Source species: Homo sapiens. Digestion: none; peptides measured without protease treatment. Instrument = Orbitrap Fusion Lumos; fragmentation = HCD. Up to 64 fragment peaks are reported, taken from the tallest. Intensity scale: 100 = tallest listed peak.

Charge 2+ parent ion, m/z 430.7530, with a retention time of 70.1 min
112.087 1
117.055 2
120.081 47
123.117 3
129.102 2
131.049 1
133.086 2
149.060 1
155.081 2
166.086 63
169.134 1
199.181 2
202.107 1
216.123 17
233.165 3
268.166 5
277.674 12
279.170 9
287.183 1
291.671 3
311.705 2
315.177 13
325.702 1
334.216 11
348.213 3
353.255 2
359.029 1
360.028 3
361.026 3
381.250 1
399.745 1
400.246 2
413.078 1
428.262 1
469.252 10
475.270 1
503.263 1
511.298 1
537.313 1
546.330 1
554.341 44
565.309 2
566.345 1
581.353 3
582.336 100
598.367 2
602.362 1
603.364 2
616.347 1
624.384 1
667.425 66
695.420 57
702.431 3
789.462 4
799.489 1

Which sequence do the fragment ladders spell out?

The precursor appears at m/z 430.7530 with charge 2+; its neutral mass is 859.491 Da.

Reading the y ions from the C-terminus, with water plus a proton (19.018) as the start:
y1 166.086: +147.068 = F
y2 279.170: +113.084 = L/I
y ion 546.330: +267.160 = an unread stretch
y ion 702.431: +156.101 = R
y ion 789.462: +87.031 = S
Step from the final y ion to the whole peptide (MH+): 71.04 = A

From a start of one proton (1.007), the b ions read from the N-terminal end:
b ion 315.177: +314.170 = a gap that could be K + W
b ion 469.252: +154.075 = a gap that could be G + P
b ion 582.336: +113.084 = L/I
b ion 695.420: +113.084 = L/I
From: last b ion; to: whole peptide (MH+ - H2O); difference: 147.07 = F

Reading, N- to C-terminus: ASR[154.075]LLF (unresolved stretches are given as masses). Each L may be isoleucine.

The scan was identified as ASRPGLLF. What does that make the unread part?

154.075 Da is PG, whose residues add up to 154.074.
The whole peptide comes to 859.492 Da, against 859.491 measured.

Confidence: 99%
Identified fragments: b6 = 582.34, a7 = 667.43, y1 = 166.09, b7 = 695.42, immonium F = 120.08, a6 = 554.34, b3 = 315.18, b5 = 469.25, y2 = 279.17, int PGL = 268.17, y7 = 789.46, b7²⁺ = 348.21, y6 = 702.43, b6²⁺ = 291.67, b6-NH3 = 565.31, int PG = 155.08, int PGLL = 381.25, a3 = 287.18, y5 = 546.33, immonium R-NH3 = 112.09